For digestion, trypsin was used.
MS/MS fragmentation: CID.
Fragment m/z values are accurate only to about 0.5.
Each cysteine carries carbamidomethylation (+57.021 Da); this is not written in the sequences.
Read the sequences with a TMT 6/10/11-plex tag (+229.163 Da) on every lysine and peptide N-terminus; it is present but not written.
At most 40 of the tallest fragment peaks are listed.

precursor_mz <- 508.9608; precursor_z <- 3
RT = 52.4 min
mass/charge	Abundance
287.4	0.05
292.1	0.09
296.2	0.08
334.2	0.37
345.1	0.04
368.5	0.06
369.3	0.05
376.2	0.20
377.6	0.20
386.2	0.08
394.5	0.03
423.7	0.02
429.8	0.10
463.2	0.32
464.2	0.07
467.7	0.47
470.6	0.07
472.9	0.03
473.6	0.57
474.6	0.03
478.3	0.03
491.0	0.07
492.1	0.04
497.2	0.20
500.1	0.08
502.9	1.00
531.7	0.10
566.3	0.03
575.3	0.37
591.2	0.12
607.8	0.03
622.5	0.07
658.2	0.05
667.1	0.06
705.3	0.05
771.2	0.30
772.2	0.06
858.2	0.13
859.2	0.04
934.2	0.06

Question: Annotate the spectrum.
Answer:
  376.2 y1
  463.2 y2
  591.2 y3
  296.2 y3++
  377.6 y4++
  658.2 b4
  771.2 b5
  386.2 b5++
  934.2 b6
  467.7 b6++
  531.7 b7++
  575.3 b8++
  566.3 b8-H2O++
  502.9 parent-H2O+++
  464.2 y2 isotope
  772.2 b5 isotope

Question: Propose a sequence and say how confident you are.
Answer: EDALLYQSK
Conf.: almost certain

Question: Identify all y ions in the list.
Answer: y1, y2, y3 and y4.

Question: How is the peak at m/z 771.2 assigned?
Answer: At m/z 771.2: b5, corresponding to the first 5 residues (EDALL), charge 1+.

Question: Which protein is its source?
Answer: Emerin (Emd, O08579), residues 81 to 89.

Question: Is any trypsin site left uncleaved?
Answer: None were missed.